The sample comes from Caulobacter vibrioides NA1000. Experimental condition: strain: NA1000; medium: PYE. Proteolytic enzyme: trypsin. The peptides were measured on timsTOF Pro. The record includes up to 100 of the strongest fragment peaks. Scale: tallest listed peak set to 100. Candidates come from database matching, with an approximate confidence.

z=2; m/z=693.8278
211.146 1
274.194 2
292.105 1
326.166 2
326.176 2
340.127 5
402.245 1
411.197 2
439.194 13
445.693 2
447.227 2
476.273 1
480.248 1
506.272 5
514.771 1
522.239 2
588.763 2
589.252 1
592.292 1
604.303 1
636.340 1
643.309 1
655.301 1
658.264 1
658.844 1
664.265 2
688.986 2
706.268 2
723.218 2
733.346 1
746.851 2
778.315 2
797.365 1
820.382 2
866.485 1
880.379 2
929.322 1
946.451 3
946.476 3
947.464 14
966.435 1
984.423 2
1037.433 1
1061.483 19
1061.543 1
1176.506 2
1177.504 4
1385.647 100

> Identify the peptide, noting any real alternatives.
PIDPGSSEEAWAK - 99%

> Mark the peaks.
b2 (211.146) | b3 (326.176) | y8-NH3++ (445.693) | b5 (480.248) | y10-H2O++ (522.239) | y11++ (588.763) | y5 (604.303) | y6 (733.346) | y7 (820.382) | y10 (1061.483) | y11 (1176.506)